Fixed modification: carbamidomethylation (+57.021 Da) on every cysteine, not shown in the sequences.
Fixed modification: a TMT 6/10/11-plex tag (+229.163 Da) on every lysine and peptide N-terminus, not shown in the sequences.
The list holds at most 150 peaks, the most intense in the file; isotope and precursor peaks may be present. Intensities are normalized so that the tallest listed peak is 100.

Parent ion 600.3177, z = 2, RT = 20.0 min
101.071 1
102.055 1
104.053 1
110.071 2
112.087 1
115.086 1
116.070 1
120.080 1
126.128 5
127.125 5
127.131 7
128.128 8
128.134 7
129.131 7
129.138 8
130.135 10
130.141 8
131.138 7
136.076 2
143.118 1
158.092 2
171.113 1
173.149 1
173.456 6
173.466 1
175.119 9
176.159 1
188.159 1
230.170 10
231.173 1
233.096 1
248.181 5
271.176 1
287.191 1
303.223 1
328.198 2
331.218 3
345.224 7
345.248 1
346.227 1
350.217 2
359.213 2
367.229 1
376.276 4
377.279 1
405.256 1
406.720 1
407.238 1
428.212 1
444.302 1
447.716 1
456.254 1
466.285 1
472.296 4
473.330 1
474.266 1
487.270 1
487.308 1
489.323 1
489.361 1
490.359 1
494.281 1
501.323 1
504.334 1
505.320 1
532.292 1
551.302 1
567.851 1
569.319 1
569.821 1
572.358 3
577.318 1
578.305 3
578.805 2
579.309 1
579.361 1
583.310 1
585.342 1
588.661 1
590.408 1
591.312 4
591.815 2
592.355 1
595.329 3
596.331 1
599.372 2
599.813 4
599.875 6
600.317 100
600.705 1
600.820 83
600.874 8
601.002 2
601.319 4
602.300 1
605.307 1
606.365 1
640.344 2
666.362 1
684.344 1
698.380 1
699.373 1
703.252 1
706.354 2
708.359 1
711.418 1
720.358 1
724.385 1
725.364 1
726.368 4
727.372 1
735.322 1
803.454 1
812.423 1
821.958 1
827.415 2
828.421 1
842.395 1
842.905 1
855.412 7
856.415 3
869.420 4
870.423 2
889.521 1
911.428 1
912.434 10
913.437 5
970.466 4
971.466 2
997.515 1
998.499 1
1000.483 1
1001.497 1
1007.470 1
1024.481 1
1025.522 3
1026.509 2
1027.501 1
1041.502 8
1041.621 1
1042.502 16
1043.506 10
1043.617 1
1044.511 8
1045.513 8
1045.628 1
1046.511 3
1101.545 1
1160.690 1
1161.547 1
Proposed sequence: TYTMEGIR
Conf.: firm, 99%
Modified residues: only the fixed ones
Elemental formula: C49[13C]4H87N12[15N]O16S
Mass error: -0.9 ppm
Explained intensity: 68%
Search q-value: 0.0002
Source protein: Kinesin-like protein KIF3B (KIF3B, O15066)
Species: Homo sapiens
Neutral mass: 1198.621 Da
Order not fixed by the main ion series: none
Ion assignments: 102.055 E immonium, 104.053 M immonium, 112.087 R-NH3 immonium, 126.128 tag reporter, 127.125 tag reporter, 127.131 tag reporter, 128.128 tag reporter, 128.134 tag reporter, 129.131 tag reporter, 129.138 tag reporter, 130.135 tag reporter, 130.141 tag reporter, 131.138 tag reporter, 136.076 Y immonium, 158.092 y1-NH3, 175.119 y1, 230.170 cleaved tag, 231.173 cleaved tag isotope, 271.176 y2-NH3, 303.223 a1, 328.198 y3-NH3, 331.218 b1, 345.224 y3, 346.227 y3 isotope, 456.254 y4-H2O, 466.285 a2, 474.266 y4, 494.281 b2, 577.318 b3-H2O, 591.312 parent-H2O(2+), 591.815 parent-H2O(2+) isotope, 595.329 b3, 596.331 b3 isotope, 600.317 parent(2+), 600.820 parent(2+) isotope, 601.319 parent(2+) 2nd isotope, 605.307 y5, 706.354 y6, 708.359 b4-H2O, 726.368 b4, 727.372 b4 isotope, 827.415 a5, 828.421 a5 isotope, 855.412 b5, 856.415 b5 isotope, 869.420 y7, 870.423 y7 isotope, 912.434 b6, 913.437 b6 isotope, 1025.522 b7

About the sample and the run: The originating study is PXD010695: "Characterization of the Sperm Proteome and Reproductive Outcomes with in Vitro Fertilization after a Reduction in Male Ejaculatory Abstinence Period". The sample comes from Homo sapiens. Sperm proteins digested with trypsin; label-free LC-MS/MS proteomics and analysis of lysine modifications (trimethyl, butyryl, propionyl, malonyl). Conditions of this sample: material: sperm from semen; clinical group: normal. Enzyme used for proteolysis: trypsin. Fragment spectra were generated by HCD and measured on Orbitrap Fusion.